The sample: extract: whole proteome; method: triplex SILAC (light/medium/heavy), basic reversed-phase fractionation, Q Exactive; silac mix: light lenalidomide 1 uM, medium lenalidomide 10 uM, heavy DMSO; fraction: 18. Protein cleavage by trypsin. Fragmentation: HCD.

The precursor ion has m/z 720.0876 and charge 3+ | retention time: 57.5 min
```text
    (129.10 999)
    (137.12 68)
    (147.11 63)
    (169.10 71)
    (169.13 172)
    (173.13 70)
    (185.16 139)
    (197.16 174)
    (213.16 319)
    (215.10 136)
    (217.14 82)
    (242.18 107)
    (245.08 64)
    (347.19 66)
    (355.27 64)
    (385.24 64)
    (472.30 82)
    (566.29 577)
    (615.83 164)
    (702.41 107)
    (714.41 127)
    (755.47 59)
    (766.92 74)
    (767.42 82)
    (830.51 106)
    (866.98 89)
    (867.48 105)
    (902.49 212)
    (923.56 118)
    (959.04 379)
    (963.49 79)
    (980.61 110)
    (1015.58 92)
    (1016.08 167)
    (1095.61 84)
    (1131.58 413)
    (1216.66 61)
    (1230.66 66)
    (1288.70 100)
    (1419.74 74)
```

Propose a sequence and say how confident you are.
KIIATVLMTEDIKLNKAEK, 0.99

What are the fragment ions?
129.10 (y1-H2O), 959.04 (y17 2+), 902.49 (y16 2+), 169.13 (b3-H2O 2+), 1016.08 (y18 2+ 13C), 714.41 (precursor-NH3 3+), 242.18 (b2), 702.41 (y6), 830.51 (y7), 867.48 (y15 2+ 13C), 1288.70 (y11), 1015.58 (y18 2+), 866.98 (y15 2+), 472.30 (y8 2+), 767.42 (y13 2+ 13C), 766.92 (y13 2+), 1419.74 (y12), 347.19 (y3), 385.24 (int. IATV), 355.27 (b3), 147.11 (y1)

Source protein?
Eukaryotic translation initiation factor 4 gamma 1 (EIF4G1, Q04637), residues 714 to 732.

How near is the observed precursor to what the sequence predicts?
The error is -1.5 ppm, given a calculated m/z of 720.0887.